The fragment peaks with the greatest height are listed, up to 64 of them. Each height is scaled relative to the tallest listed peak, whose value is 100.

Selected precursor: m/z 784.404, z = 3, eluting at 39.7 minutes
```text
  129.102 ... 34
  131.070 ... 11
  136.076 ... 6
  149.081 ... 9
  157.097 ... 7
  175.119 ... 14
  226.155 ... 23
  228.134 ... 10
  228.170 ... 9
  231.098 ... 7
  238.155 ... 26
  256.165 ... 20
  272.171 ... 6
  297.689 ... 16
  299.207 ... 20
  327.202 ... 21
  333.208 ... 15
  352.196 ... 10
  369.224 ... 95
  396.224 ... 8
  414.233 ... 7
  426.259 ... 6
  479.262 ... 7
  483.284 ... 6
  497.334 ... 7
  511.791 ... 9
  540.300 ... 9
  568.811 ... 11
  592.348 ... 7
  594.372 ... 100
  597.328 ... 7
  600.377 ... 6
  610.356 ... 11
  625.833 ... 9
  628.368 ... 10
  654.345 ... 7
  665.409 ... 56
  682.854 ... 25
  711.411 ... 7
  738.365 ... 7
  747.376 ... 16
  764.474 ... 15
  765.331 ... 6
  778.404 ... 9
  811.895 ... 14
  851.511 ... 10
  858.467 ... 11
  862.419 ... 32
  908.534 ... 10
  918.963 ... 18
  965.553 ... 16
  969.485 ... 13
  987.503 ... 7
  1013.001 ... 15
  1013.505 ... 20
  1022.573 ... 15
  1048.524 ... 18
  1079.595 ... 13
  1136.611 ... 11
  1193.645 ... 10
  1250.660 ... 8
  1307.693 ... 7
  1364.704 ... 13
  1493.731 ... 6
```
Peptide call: [+27.9949]-KVASTLTEEGGGGGGGGGSVAPKPPR
Confidence: fairly high
Theoretical neutral mass: 2350.1877 Da | Matched intensity: 92% | Backbone bonds with an ion: 24 of 25 | Organism: Homo sapiens
Assigned peaks: 594.37: y5 | 369.22: y3 | 665.41: y6 | 129.10: a1 | 862.42: y20^2 | 238.16: b2-H2O | 682.85: y17^2 | 226.16: int(PK) | 327.20: b3 | 299.21: a3 | 1013.51: y23^2 13C | 256.17: b2 | 1048.52: y24^2 | 918.96: y21^2 | 965.55: y10 | 747.38: y18^2 | 297.69: y5^2 | 1022.57: y11 | 764.47: y7 | 333.21: y6^2 | 1013.00: y23^2 | 175.12: y1 | 811.90: y19^2 | 1079.60: y12 | 969.49: y22^2 | 1364.70: y17 | 568.81: y13^2 | 1136.61: y13 | 610.36: b6-H2O | 908.53: y9 | 352.20: y3-NH3 | 851.51: y8 | 1193.65: y14 | 628.37: b6 | 228.17: a2 | 540.30: y12^2 | 511.79: y11^2 | 625.83: y15^2 | 778.40: p-H2O^3 | 1250.66: y15 | 396.22: b4-H2O | 597.33: y14^2 | 987.50: b9 | 654.35: y16^2 | 711.41: b7-H2O | 1307.69: y16 | 738.37: y18-H2O^2 | 231.10: int(TE) | 157.10: b1 | 414.23: b4 | 272.17: y2 | 426.26: y8^2 | 1493.73: y18 | 483.28: y10^2

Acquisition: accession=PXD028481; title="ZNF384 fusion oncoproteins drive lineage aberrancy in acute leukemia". Organism(s): Homo sapiens. The sample: extract: RIME chromatin immunoprecipitation. Proteolysis: trypsin. Data were collected with HCD fragmentation on Q Exactive.